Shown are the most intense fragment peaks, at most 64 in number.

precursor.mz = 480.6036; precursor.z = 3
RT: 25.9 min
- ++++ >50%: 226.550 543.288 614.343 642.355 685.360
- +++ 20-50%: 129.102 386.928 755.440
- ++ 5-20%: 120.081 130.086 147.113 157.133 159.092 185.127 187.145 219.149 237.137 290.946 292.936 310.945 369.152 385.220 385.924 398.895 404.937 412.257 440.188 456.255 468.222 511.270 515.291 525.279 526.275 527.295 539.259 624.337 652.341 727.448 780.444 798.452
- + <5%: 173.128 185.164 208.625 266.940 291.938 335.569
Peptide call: RLDASVLASGSHVK
Probability correct: 99%
Calculated monoisotopic mass: 1438.7892 Da | Precursor error: -0.2 ppm | Backbone bonds with an ion: 7 of 13 | Protein: Uncharacterized protein (FOMPIDRAFT_1027245, S8FX09) | Location: 359-372 | Residues the ladder does not order: R1-D3, A8-S9, G10-V13
Peak identities:
642.355 → b6
685.360 → y7
543.288 → b5
755.440 → b7
129.102 → y1-H2O
525.279 → b5-H2O
527.295 → y5
798.452 → y8
147.113 → y1
130.086 → y1-NH3
157.133 → LA-CO internal
369.152 → SGSH internal
727.448 → a7
237.137 → HV internal
624.337 → b6-H2O
385.220 → b3
456.255 → b4
515.291 → a5
780.444 → y8-H2O
185.127 → LA internal

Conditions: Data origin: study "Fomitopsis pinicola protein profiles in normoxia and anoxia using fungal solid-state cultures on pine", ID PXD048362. This sample is of Fomitopsis pinicola origin. Protease used: trypsin. Spectra were acquired on Orbitrap Exploris 480.